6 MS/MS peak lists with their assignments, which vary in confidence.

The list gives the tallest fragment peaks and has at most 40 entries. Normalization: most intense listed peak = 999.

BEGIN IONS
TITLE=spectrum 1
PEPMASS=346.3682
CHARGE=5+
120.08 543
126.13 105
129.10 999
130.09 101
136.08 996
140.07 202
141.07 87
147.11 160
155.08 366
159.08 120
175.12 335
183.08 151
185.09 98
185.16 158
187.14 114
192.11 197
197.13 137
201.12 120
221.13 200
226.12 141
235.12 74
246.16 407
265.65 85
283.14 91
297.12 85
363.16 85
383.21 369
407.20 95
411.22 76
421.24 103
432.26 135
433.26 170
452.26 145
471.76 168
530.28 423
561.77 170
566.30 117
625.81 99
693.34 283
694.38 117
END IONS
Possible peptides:
- EANYKDADKYFHAR, probability 99%
Mods: none; Chemical formula: C77H110N22O24; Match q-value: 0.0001
Peak labels: imm. Y = 136.08 | imm. F = 120.08 | y4 = 530.28 | y2 = 246.16 | y3 = 383.21 | y1 = 175.12 | y5 = 693.34 | y3++ = 192.11 | y9++ = 561.77 | b2-H2O = 183.08 | y10++ = 625.81 | b3-H2O = 297.12 | y4++ = 265.65 | y6++ = 411.22

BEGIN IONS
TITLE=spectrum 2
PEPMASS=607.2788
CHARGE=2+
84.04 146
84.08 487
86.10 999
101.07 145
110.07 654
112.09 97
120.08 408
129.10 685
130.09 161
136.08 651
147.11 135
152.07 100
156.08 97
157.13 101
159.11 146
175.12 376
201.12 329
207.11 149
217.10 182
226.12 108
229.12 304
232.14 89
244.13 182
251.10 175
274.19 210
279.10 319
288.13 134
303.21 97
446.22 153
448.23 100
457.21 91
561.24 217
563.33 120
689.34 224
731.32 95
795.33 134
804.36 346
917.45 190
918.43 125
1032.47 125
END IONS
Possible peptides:
- FSALDM[Oxidation]TNNGK, probability 60%
Peak labels: imm. L/I = 86.10 | y1-H2O = 129.10 | imm. K-NH3 = 84.08 | imm. F = 120.08 | b2-H2O = 217.10 | y1-NH3 = 130.09 | a2 = 207.11 | y1 = 147.11 | y7 = 795.33 | b3-H2O = 288.13

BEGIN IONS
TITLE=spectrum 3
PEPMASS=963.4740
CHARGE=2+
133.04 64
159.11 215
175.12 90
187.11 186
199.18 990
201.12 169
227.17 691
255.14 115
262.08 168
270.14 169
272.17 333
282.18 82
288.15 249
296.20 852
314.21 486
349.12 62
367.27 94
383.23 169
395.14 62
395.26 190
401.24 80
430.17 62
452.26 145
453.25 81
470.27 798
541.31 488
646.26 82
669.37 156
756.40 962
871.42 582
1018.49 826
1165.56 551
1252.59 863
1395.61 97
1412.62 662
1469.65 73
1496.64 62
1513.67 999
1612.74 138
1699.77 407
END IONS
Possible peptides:
- LISVSSEGHC[Carbamidomethyl]IIYYER, probability 75%
Peak labels: y12 = 1513.67 | a2 = 199.18 | b3-H2O = 296.20 | b2 = 227.17 | b11-H2O = 1165.56 | b3 = 314.21 | y14 = 1699.77 | int. SV-CO = 159.11 | b4-H2O = 395.26 | int. SV = 187.11 | int. IS = 201.12 | y13 = 1612.74 | y1 = 175.12 | imm. C(cam) = 133.04 | y12-NH3 = 1496.64

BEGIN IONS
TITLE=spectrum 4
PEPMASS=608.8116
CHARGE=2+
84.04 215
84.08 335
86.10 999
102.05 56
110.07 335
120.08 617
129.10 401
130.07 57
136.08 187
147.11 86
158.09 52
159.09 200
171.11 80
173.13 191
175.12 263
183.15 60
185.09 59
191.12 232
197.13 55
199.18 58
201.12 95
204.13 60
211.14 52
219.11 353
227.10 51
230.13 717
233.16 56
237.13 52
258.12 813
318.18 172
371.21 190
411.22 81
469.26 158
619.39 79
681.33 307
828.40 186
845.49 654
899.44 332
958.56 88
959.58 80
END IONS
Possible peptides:
- AFVAFPDFFR, probability 95%
Mods: none; Chemical formula: C62H81N13O13; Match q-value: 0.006
Peak labels: imm. F = 120.08 | b2 = 219.11 | y7 = 899.44 | y5 = 681.33 | y1 = 175.12 | a2 = 191.12 | b4-H2O = 371.21 | y6 = 828.40 | b3 = 318.18 | y3 = 469.26 | y1-NH3 = 158.09

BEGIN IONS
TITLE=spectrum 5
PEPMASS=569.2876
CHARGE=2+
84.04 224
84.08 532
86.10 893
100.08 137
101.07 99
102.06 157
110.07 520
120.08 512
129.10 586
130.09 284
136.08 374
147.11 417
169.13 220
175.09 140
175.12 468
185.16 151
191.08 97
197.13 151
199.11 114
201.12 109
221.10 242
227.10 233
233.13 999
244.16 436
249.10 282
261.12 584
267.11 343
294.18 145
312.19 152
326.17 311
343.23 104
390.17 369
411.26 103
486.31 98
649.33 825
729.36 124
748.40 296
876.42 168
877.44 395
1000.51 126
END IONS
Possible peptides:
- M[Oxidation]LEVPYVDR, probability 35%
Peak labels: a2 = 233.13 | imm. L/I = 86.10 | y5 = 649.33 | b2 = 261.12 | y1 = 175.12 | y7 = 877.44 | imm. Y = 136.08 | b3 = 390.17 | b3-CH4SO = 326.17 | y6 = 748.40 | imm. E-H2O = 84.04 | imm. E = 102.06 | b2-CH4SO = 197.13

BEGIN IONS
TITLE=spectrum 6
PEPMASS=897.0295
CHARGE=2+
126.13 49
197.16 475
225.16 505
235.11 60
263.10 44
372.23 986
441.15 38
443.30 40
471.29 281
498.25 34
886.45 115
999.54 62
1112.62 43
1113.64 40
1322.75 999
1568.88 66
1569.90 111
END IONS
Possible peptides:
- RLQAIIVIQTYYRR, probability 60%
Peak labels: y6 = 886.45 | y7 = 999.54

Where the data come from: The enzyme used for digestion was trypsin.